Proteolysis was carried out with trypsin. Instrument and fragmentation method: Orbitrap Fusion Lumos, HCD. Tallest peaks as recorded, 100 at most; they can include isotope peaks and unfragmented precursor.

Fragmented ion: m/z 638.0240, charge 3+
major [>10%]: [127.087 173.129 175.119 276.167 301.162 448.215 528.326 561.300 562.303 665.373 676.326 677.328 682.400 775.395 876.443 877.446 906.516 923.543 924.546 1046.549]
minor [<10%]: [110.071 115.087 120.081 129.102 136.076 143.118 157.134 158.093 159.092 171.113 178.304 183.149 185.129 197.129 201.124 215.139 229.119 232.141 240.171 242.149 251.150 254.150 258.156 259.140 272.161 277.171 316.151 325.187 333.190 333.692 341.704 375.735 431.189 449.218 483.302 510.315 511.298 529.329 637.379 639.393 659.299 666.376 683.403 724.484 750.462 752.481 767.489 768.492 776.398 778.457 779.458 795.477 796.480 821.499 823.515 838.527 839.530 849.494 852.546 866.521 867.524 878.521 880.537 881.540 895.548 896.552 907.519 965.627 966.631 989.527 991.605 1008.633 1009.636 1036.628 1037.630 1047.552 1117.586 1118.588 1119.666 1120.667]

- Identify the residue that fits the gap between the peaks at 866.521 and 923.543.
  The step is 57.022; glycine (G) has residue mass 57.021 and matches it.

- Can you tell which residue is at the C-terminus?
  Arginine (R)

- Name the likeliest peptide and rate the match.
  GSRPIK(+43.01)LAGLTVDIGDTR (high, 90%)

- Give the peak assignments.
  internal GL-CO: 143.118
internal LA-CO: 157.134
y1-NH3+: 158.093
internal GL: 171.113
internal TV-CO: 173.129
y1+: 175.119
internal LA: 185.129
internal LT-H2O: 197.129
internal TV: 201.124
internal LT: 215.139
internal DI: 229.119
internal LAG: 242.149
internal GLT-H2O: 254.150
y2-H2O+: 258.156
y2-NH3+: 259.140
internal GLT: 272.161
y2+: 276.167
y2+ 13C: 277.171
b3+: 301.162
internal TVD: 316.151
b6-NH3++: 333.190
b6-NH3++ 13C: 333.692
b6++: 341.704
y4-NH3+: 431.189
y4+: 448.215
y4+ 13C: 449.218
a5+: 483.302
b5+: 511.298
y5+: 561.300
y5+ 13C: 562.303
y6-NH3+: 659.299
b6-NH3+: 665.373
b6-NH3+ 13C: 666.376
y6+: 676.326
y6+ 13C: 677.328
b6+: 682.400
b6+ 13C: 683.403
a7+: 767.489
a7+ 13C: 768.492
y7+: 775.395
y7+ 13C: 776.398
b7-NH3+: 778.457
b7-NH3+ 13C: 779.458
b7+: 795.477
b7+ 13C: 796.480
a8+: 838.527
a8+ 13C: 839.530
b8-NH3+: 849.494
b8+: 866.521
b8+ 13C: 867.524
y8+: 876.443
y8+ 13C: 877.446
a9+: 895.548
a9+ 13C: 896.552
b9-NH3+: 906.516
b9-NH3+ 13C: 907.519
b9+: 923.543
b9+ 13C: 924.546
y9+: 989.527
a10+: 1008.633
a10+ 13C: 1009.636
b10+: 1036.628
b10+ 13C: 1037.630
y10+: 1046.549
y10+ 13C: 1047.552
y11+: 1117.586
y11+ 13C: 1118.588
b11-H2O+: 1119.666
b11-H2O+ 13C: 1120.667

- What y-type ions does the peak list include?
  y1, y2, y4, y5, y6, y7, y8, y9, y10 and y11.